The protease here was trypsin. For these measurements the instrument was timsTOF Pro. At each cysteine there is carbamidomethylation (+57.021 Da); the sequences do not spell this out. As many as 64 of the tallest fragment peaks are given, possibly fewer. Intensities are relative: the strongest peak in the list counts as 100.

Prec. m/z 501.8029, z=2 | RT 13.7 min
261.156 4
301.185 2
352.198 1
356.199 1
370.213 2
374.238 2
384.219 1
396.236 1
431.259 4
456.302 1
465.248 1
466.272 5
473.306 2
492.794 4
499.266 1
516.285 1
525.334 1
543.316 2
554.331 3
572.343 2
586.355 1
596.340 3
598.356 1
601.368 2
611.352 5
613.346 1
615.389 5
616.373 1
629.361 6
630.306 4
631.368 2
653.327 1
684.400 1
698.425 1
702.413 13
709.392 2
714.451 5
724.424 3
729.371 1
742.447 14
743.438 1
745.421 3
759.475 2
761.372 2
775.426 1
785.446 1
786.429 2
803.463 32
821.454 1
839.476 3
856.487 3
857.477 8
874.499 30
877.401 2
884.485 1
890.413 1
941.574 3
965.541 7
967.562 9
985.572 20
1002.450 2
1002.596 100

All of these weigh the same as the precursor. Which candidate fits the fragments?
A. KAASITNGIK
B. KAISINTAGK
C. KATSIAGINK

KATSIAGINK, candidate C.

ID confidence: near certain, 99%
Labelled peaks: [(261.156, "y2+"), (301.185, "b3+"), (370.213, "b4-H2O+"), (374.238, "y3+"), (431.259, "y4+"), (492.794, "precursor-H2O++"), (554.331, "b6-H2O+"), (572.343, "b6+"), (598.356, "y6-NH3+"), (601.368, "a7+"), (611.352, "b7-H2O+"), (615.389, "y6+"), (629.361, "b7+"), (684.400, "y7-H2O+"), (702.413, "y7+"), (714.451, "a8+"), (742.447, "b8+"), (785.446, "y8-H2O+"), (786.429, "y8-NH3+"), (803.463, "y8+"), (856.487, "b9+"), (857.477, "y9-NH3+"), (874.499, "y9+"), (1002.596, "precursor+")]